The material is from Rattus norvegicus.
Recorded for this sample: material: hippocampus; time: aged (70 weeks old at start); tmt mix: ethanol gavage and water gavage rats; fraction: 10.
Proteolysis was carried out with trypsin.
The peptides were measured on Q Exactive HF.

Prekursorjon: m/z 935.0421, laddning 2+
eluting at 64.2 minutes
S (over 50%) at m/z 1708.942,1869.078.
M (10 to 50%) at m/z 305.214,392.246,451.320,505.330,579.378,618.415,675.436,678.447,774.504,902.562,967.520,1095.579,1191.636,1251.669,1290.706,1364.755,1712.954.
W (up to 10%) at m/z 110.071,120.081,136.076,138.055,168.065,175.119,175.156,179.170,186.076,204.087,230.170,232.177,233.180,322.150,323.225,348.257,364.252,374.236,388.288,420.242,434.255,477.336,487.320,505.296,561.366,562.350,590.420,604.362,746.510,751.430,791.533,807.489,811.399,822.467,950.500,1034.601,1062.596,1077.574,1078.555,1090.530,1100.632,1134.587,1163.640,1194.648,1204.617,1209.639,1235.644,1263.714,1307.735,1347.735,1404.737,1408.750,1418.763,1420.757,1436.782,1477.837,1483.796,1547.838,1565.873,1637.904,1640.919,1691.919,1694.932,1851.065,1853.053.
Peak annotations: y1+ +K(tmtpro) (451.32), y2+ +Q (579.38), y3+ +V (678.45), y4+ +E (807.49), y5+ +C(cam) (967.52), y6+ +Q (1095.58), y7+ +V (1194.65), y8+ +G (1251.67), y9+ +L (1364.76), y10+ +I (1477.84), b1+ +(tmtpro)-S (392.25), b2+ +I (505.33), b3+ +L (618.42), b4+ +G (675.44), b5+ +V (774.50), b6+ +Q (902.56), b7+ +C(cam) (1062.60), b8+ +E (1191.64), b9+ +V (1290.71), b10+ +Q (1418.76), y2-H2O+ (561.37), y2-NH3+ (562.35), y5-NH3+ (950.50), y6-H2O+ (1077.57), y6-NH3+ (1078.56), y9-NH3+ (1347.74), b2-H2O+ (487.32), a1+ (364.25), a2+ (477.34), a3+ (590.42), a5+ (746.51), a7+ (1034.60), a8+ (1163.64), precursor+ (1869.08), tag ion (305.21)
Top hit: (tmtpro)-SILGVQC(cam)EVQK(tmtpro)
Assignment confidence: firm, 99%
Not ruled out: none found
Formula: C69[13C]14H143N17[15N]4O24S
Monoisotopic mass: 1868.0687 Da
Precursor mass error: +0.5 ppm
Matched intensity: 65%
Bonds covered: 10 of 10
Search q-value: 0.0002
Taxon: Rattus norvegicus
Residues the ladder does not order: none